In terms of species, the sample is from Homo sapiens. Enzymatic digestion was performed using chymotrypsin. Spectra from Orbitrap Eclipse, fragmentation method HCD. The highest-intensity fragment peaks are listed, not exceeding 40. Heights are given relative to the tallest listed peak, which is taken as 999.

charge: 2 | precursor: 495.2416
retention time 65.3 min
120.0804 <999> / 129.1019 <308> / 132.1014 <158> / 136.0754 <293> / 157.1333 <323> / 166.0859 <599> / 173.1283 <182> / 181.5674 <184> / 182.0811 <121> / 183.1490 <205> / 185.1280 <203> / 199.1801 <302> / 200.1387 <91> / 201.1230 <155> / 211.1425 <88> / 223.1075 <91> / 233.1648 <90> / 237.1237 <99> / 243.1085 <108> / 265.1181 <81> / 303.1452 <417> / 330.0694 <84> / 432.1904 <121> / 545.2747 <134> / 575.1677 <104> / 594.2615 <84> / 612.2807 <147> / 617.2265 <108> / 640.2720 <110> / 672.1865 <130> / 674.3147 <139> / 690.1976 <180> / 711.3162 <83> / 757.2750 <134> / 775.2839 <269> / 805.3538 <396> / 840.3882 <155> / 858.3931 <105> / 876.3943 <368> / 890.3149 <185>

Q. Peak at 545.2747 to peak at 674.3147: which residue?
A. The step is 129.0400; glutamate (E) has residue mass 129.0426 and matches it.

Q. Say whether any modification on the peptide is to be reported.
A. None to report.

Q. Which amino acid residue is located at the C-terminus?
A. F, phenylalanine.

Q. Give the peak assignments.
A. 166.09 y1 +F, 303.15 y2 +H, 432.19 y3 +E, 545.27 y4 +I, 674.31 y5 +E, 805.35 y6 +M, 876.39 y7 +A, 185.13 b2 +IA, 858.39 y7-H2O, 157.13 a2, 120.08 imm. F

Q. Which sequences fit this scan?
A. IAMEIEHF (prob. 99%)

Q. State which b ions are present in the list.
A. b2.